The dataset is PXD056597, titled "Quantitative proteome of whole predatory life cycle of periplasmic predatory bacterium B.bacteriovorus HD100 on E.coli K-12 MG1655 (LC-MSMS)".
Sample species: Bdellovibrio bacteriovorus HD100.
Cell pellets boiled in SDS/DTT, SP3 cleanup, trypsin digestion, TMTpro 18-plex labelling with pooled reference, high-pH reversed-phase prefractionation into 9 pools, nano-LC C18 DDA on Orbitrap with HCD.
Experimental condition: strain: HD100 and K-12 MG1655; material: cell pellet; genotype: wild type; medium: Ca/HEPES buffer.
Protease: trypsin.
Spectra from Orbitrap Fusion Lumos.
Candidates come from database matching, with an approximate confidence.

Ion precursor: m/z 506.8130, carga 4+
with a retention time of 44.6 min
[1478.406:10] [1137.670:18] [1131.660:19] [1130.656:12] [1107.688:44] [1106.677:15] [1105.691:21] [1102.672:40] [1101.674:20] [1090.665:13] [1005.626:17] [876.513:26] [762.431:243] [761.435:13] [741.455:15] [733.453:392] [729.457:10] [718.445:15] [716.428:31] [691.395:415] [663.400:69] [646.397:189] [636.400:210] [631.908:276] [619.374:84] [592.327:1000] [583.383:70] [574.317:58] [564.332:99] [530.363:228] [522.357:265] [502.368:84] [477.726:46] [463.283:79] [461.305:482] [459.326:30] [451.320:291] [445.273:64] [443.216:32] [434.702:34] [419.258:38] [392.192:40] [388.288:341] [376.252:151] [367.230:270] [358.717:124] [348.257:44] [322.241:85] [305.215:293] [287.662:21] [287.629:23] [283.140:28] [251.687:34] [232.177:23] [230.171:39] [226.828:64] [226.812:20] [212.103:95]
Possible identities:
- (tmtpro)-ASEVAPK(tmtpro)PNAK(tmtpro) (confidence 99%)
PTMs: a TMTpro tag on the N-terminus, a TMTpro tag on K7 and a TMTpro tag on K11 | Monoisotopic mass: 2023.2248 Da | Bonds covered: 10 of 10 | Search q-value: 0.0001 | Protein's organism: Bdellovibrio bacteriovorus | Neutral mass: 2023.223 Da
Labelled peaks:
592.327	b3
691.395	b4
733.453	y4
305.215	tag ion
451.320	y1
631.908	y6²⁺
367.230	y4²⁺
522.357	y2
762.431	b5
530.363	internal PK(tmtpro)
636.400	y3
646.397	b7²⁺
376.252	b1
358.717	y4-NH3²⁺
564.332	a3
212.103	internal PN
502.368	internal PK(tmtpro)-CO
619.374	y3-NH3
463.283	b2
583.383	y5²⁺
663.400	a4
445.273	b2-H2O
574.317	b3-H2O
348.257	a1
716.428	y4-NH3
283.140	internal PNA
741.455	internal PK(tmtpro)PN